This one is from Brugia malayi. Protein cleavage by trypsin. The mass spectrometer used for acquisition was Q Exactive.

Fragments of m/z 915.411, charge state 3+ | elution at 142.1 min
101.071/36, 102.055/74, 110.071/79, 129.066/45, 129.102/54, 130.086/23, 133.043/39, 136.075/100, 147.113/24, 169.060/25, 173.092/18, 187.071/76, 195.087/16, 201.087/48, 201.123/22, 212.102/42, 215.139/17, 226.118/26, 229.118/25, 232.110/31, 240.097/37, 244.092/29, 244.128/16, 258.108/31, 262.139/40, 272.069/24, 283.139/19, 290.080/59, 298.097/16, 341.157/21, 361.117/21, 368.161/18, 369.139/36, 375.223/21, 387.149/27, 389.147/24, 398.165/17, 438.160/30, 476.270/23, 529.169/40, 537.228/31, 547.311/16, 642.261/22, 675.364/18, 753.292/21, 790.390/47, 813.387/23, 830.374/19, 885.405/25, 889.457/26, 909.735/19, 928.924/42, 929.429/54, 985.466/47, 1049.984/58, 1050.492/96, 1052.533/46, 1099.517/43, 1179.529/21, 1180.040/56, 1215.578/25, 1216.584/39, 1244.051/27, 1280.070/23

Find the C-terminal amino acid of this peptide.
K (lysine).

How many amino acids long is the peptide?
The peptide is 24 residues long.

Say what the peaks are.
imm Q 101.07 | a1 102.06 | imm H 110.07 | int(GA) 129.07 | y1-H2O 129.10 | y1-NH3 130.09 | imm C(cam) 133.04 | imm Y 136.08 | y1 147.11 | b2-H2O 169.06 | int(AT) 173.09 | b2 187.07 | int(GH) 195.09 | int(AE) 201.09 | int(LS) 201.12 | int(TL) 215.14 | int(VE) 229.12 | b3-H2O 240.10 | int(DQ) 244.09 | y2-H2O 244.13 | b3 258.11 | y2 262.14 | int(EC[Carbamidomethyl]-H2O) 272.07 | int(EC[Carbamidomethyl]) 290.08 | int(HC[Carbamidomethyl]) 298.10 | int(AEC[Carbamidomethyl]) 361.12 | b4-H2O 369.14 | y3 375.22 | b4 387.15 | int(EC[Carbamidomethyl]V) 389.15 | y4 476.27 | b5-H2O 529.17 | y5 547.31 | y6 675.36 | y7 790.39 | y13++ 813.39 | y15++ 885.41 | y8 889.46 | precursor-NH3+++ 909.74 | y16++ 928.92 | y16++ isotope 929.43 | y17++ 985.47 | y18++ 1049.98 | y18++ isotope 1050.49 | y9 1052.53 | y19++ 1099.52 | y20++ 1179.53 | y20++ isotope 1180.04 | y10 1215.58 | y21++ 1244.05

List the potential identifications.
* EGAEC[Carbamidomethyl]VELSSGHC[Carbamidomethyl]LYYVDQATLDK 99%

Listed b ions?
b2, b3 and b4.

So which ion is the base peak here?
The peak at m/z 136.075 is assigned to imm Y, which represents the immonium ion of tyrosine.

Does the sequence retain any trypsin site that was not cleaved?
Missed sites: 0.